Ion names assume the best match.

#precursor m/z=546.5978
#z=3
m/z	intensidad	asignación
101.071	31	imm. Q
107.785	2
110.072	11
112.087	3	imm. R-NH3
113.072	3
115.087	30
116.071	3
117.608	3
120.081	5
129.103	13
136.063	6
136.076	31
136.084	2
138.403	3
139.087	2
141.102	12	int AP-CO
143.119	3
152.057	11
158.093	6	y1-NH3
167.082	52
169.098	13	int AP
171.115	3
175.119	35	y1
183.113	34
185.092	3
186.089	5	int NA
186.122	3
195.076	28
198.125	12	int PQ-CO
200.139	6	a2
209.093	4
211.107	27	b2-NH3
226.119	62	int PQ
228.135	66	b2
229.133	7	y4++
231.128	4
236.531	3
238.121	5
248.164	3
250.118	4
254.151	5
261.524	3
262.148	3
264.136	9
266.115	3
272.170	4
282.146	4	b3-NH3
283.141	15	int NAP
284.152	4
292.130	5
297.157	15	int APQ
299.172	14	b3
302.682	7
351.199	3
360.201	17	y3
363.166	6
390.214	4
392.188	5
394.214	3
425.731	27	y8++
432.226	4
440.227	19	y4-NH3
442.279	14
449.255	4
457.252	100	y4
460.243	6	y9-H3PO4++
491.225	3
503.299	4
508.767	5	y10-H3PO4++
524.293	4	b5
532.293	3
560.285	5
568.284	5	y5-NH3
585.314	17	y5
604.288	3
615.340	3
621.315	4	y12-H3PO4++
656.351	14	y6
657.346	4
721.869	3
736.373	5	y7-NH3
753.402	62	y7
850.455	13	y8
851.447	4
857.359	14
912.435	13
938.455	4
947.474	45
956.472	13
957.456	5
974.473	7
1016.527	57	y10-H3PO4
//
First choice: LNAPQPS(+79.97)PPAQPGQR
Match confidence: near certain
Monoisotopic mass: 1636.7723 Da | Mass error: -0.4 ppm | Share of listed intensity explained: 58% | Cleavages seen: 10 of 14 | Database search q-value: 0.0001 | From protein: non-specific serine/threonine protein kinase (ck-1b, V5IKR9)

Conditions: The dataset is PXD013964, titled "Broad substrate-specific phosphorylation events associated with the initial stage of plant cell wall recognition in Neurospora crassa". Sample source (organism): Neurospora crassa. The sample was digested using trypsin. Mass spectrometer: Q Exactive.